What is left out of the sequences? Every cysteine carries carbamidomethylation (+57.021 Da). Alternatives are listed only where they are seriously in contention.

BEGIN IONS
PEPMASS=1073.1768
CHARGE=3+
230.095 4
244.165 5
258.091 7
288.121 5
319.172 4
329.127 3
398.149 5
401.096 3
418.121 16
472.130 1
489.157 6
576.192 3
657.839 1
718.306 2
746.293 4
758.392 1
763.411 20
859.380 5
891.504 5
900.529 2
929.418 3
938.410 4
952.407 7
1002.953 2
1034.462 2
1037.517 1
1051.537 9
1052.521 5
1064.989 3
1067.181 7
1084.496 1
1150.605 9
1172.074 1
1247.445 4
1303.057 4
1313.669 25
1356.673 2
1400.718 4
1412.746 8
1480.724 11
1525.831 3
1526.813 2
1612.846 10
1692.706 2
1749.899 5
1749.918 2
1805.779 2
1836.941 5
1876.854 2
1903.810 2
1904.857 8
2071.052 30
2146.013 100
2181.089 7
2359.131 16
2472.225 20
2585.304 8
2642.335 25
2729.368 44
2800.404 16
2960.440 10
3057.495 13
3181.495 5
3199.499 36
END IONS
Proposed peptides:
#1 CPCASGLLCQPHSHSLVYVCKPTFVGSR	very high
Mods: only the fixed ones | Elemental formula: C138H217N41O40S4 | Calculated mass: 3216.5089 Da | Precursor error: -0.1 ppm | Bonds covered: 20 of 27 | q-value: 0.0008 | Observed mass: 3216.509 Da
Annotated peaks:
230.095 → a2
258.091 → b2
319.172 → y3
329.127 → internal PCA
418.121 → b3
489.157 → b4
576.192 → b5
718.306 → a7
746.293 → b7
763.411 → y7
859.380 → b8
891.504 → y8
1034.462 → b18++
1051.537 → y9
1067.181 → parent-H2O+++
1150.605 → y10
1313.669 → y11
1356.673 → y24-NH3++
1400.718 → y25++
1412.746 → y12
1480.724 → y26++
1525.831 → y13
1612.846 → y14
1692.706 → b15
1749.918 → y15
1805.779 → b16
1836.941 → y16
1876.854 → a17
1904.857 → b17
2071.052 → y18
2181.089 → y19-H2O
2359.131 → y20
2472.225 → y21
2585.304 → y22
2642.335 → y23
2729.368 → y24
2800.404 → y25
2960.440 → y26
3057.495 → y27

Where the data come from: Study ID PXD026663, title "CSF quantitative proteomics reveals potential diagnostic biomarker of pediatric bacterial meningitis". The biological material was derived from Homo sapiens. Conditions of this sample: material: cerebrospinal fluid. Enzyme used for proteolysis: trypsin. Instrument = Q Exactive. Fragment m/z values are singly charged equivalents where a charge could be assigned, and as recorded otherwise.